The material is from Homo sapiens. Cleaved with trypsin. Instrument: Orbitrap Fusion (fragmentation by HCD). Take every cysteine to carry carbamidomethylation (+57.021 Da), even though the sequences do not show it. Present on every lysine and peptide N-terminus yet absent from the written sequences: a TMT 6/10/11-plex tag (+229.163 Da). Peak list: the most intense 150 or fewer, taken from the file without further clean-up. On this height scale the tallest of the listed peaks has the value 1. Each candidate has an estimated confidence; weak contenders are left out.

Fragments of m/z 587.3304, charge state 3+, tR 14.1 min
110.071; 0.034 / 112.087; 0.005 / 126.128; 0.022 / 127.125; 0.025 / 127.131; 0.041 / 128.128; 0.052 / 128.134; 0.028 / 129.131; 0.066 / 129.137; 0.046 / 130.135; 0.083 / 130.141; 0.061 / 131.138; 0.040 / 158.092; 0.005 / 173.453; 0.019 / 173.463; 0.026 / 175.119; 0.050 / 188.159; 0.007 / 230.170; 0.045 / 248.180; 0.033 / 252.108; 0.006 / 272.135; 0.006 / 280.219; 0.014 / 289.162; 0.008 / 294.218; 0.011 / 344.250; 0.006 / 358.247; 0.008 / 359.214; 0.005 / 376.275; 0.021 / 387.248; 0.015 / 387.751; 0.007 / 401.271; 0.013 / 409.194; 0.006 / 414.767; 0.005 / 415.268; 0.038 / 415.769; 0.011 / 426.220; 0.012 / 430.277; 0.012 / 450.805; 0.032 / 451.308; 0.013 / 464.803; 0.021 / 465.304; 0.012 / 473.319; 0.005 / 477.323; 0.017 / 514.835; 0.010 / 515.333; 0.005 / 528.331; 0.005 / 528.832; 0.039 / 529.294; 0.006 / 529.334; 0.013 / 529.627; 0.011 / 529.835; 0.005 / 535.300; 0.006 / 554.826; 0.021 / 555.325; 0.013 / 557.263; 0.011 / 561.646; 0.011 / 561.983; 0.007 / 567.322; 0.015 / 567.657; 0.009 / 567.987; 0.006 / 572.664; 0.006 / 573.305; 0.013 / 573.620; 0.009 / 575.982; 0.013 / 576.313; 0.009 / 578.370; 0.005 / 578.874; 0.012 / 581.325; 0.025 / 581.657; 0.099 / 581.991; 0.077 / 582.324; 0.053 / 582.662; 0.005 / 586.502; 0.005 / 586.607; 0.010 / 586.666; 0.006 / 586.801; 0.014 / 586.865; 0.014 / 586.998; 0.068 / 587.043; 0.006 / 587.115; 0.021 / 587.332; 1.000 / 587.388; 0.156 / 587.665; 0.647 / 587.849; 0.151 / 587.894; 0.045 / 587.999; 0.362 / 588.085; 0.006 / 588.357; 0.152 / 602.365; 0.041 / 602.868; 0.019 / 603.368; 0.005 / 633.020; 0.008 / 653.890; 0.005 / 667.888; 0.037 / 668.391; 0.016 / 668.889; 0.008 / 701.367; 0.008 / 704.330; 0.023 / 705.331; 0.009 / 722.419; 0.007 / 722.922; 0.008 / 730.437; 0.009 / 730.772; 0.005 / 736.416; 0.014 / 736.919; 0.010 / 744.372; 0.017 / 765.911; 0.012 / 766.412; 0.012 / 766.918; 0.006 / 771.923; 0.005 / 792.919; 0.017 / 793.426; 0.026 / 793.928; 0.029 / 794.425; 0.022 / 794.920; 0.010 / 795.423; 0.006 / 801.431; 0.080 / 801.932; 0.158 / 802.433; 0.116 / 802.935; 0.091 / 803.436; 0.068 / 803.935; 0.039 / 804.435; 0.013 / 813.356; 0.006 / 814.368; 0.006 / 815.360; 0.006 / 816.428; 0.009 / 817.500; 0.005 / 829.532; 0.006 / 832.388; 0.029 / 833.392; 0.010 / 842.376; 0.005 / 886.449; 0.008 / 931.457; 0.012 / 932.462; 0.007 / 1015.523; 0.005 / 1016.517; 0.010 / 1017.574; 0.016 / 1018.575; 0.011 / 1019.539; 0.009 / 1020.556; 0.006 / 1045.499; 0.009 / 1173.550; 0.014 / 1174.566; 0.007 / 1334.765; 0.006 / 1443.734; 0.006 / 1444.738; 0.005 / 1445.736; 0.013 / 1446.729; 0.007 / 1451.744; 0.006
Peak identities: 175.12 (y1 +R) | 289.16 (y2 +N) | 426.22 (y3 +H) | 557.26 (y4 +M) | 704.33 (y5 +F) | 832.39 (y6 +Q) | 931.46 (y7 +V) | 1045.50 (y8 +N) | 1173.55 (y9 +Q) | 294.22 (b1²⁺ +K) | 358.25 (b2²⁺ +Q) | 829.53 (b3 +N) | 415.27 (b3²⁺) | 464.80 (b4²⁺ +V) | 528.83 (b5²⁺ +Q) | 602.37 (b6²⁺ +F) | 1334.77 (b7 +M) | 667.89 (b7²⁺) | 736.42 (b8²⁺ +H) | 158.09 (y1-NH3) | 272.14 (y2-NH3) | 409.19 (y3-NH3) | 815.36 (y6-NH3) | 581.33 (prec-H2O³⁺) | 581.66 (prec-NH3³⁺) | 587.33 (prec³⁺) | 110.07 (immonium H) | 112.09 (immonium R-NH3) | 230.17 (tag ion) | 126.13 (reporter ion) | 127.13 (reporter ion) | 127.13 (reporter ion) | 128.13 (reporter ion) | 128.13 (reporter ion) | 129.13 (reporter ion) | 129.14 (reporter ion) | 130.14 (reporter ion) | 130.14 (reporter ion) | 131.14 (reporter ion) | 415.77 (b3²⁺ 13C) | 465.30 (b4²⁺ 13C) | 529.33 (b5²⁺ 13C) | 529.84 (b5²⁺ 13C2) | 581.99 (prec-NH3³⁺ 13C) | 582.32 (prec-NH3³⁺ 13C2) | 582.66 (prec-NH3³⁺ 13C3) | 587.67 (prec³⁺ 13C) | 588.00 (prec³⁺ 13C2) | 602.87 (b6²⁺ 13C) | 603.37 (b6²⁺ 13C2) | 668.39 (b7²⁺ 13C) | 668.89 (b7²⁺ 13C2) | 705.33 (y5 13C) | 736.92 (b8²⁺ 13C) | 833.39 (y6 13C) | 932.46 (y7 13C)
Ranking: {"KQNVQFMHNR": 0.99}
Mods: only the fixed ones
Mass error: -1.3 ppm
Explained intensity: 62%
Bonds covered: 9 of 9
From protein: Ubiquitin carboxyl-terminal hydrolase 9X (USP9X, Q93008)
Residues: 1993-2002
Species: Homo sapiens
Observed mass: 1758.969 Da
Order taken from the database: none